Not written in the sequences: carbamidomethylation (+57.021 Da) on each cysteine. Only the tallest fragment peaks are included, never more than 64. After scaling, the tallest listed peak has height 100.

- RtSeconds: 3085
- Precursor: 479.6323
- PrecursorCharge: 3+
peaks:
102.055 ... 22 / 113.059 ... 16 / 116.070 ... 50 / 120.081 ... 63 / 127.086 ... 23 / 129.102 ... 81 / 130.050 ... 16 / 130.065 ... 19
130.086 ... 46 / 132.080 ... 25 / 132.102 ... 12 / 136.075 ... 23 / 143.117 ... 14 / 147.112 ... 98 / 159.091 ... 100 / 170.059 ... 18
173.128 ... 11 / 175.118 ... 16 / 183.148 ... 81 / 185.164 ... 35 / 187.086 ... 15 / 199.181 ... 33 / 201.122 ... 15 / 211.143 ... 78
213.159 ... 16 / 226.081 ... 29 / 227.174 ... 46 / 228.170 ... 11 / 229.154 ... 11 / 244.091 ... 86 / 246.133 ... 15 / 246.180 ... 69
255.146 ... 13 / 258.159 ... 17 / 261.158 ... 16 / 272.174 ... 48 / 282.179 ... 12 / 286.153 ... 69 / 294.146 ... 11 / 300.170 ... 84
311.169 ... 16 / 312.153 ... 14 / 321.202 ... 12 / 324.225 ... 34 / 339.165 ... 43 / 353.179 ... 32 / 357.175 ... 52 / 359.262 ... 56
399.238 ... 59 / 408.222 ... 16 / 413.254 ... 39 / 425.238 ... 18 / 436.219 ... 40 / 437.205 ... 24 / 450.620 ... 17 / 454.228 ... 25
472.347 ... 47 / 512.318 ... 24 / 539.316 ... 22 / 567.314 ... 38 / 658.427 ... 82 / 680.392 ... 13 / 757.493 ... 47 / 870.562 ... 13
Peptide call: ENLPLIVWLLVK, 99%
Modified residues: none
Elemental formula: C71H117N15O16
Calculated mass: 1435.8803 Da
Bond coverage: 10 of 11
Taxon: Homo sapiens
Measured neutral mass: 1435.875 Da
Residues whose order the peaks leave open: E1-N2
Fragment ions: y1 147.112, y2 246.180, y3 359.262, y4 472.347, y5 658.427, y6 757.493, b2 244.091, b3 357.175, b4 454.228, b5 567.314, b6 680.392, y1-H2O 129.102, y1-NH3 130.086, y2-H2O 228.170, y2-NH3 229.154, y5-NH3 2+ 321.202, b2-H2O 226.081, b3-H2O 339.165, b4-H2O 436.219, b4-NH3 437.205, a1 102.055, a5 539.316, int(LP-CO) 183.148, int(IV-CO) 185.164, int(LI-CO) 199.181, int(LP) 211.143, int(IV) 213.159, int(LI) 227.174, int(VW-CO) 258.159, int(WL-CO) 272.174, int(VW) 286.153, int(WL) 300.170, int(LPL) 324.225, int(IVW) 399.238, int(WLL) 413.254, int(LIVW) 512.318, imm W 159.091

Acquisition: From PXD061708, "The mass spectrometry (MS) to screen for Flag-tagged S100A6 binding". The analysed material came from Homo sapiens. The study looks for proteins that bind S100A6, to find regulatory factors linked to S100A6 in Hutchinson-Gilford progeria syndrome (HGPS) senescence. Flag-tagged S100A6 was expressed in HEK-293T cells and immunoprecipitated with anti-Flag. The pull-down was compared with a Flag-only control by LC-MS/MS. Conditions of this sample: strain: HEK-293T; material: cell lysate; treatment: anti-Flag pull-down of Flag-S100A6; genotype: overexpression of Flag-S100A6; extract: anti-Flag immunoprecipitate, SDS-PAGE gel band. Protease: trypsin. MS2 spectra: HCD, acquired on Q Exactive.